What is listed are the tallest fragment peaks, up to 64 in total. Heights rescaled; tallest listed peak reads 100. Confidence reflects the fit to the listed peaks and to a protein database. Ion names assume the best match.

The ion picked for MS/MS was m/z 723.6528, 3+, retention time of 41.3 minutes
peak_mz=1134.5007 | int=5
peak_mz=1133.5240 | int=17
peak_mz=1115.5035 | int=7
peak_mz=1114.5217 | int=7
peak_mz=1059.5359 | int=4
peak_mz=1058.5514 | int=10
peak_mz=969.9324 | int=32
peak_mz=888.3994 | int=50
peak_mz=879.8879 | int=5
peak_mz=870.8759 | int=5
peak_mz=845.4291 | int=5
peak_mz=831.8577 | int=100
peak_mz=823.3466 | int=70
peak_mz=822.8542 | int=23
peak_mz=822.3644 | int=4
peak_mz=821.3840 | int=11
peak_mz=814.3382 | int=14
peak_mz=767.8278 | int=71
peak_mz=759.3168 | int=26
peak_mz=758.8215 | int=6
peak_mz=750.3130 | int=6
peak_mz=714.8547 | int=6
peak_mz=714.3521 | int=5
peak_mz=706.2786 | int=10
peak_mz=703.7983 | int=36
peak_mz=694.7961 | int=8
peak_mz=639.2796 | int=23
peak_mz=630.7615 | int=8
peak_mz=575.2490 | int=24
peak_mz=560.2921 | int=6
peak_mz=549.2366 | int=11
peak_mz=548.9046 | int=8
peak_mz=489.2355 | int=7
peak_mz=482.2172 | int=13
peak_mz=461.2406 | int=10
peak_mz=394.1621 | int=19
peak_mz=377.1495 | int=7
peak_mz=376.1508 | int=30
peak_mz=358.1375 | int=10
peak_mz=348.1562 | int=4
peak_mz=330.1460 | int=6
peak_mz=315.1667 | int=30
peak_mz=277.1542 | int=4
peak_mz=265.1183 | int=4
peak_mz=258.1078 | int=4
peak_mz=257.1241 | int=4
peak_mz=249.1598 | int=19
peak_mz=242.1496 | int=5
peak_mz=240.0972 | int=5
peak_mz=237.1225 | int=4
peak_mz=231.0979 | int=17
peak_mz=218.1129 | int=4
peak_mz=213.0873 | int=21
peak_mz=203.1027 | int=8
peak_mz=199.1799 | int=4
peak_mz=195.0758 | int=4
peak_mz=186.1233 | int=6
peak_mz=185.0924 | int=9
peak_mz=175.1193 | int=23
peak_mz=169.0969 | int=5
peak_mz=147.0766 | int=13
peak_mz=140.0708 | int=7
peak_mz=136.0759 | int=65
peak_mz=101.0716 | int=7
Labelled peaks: Imm-Q 101.07 | Imm-Y 136.08 | y1+ 175.12 | a2+ 203.10 | b2-H2O+ 213.09 | b2+ 231.10 | int TY-CO 237.12 | int QE-H2O 240.10 | int IQ 242.15 | int YI-CO 249.16 | int QQ 257.12 | int QE 258.11 | int TY 265.12 | int YI 277.15 | b3-H2O+ 376.15 | b3+ 394.16 | y8++ 482.22 | b4-H2O+ 489.24 | y4+ 560.29 | y10++ 575.25 | y11-NH3++ 630.76 | y11++ 639.28 | y12-H2O++ 694.80 | y12++ 703.80 | y13-H2O++ 758.82 | y13-NH3++ 759.32 | y13++ 767.83 | y14-H2O++ 822.85 | y14-NH3++ 823.35 | y14++ 831.86 | y15-NH3++ 879.89 | y15++ 888.40 | y16++ 969.93
Top hit: ETYIQQEQGESSNDRNDR - confident, 99%
Elemental formula: C85H133N29O38
Precursor error: -0.0 ppm
Explained intensity: 75%
Cleavages seen: 10 of 17

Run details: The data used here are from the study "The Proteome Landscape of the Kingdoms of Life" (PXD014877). Recorded for this sample: organism: Gallus gallus; fraction: high-pH fraction 7. The digest was prepared with trypsin. MS/MS on Q Exactive, fragmentation by HCD.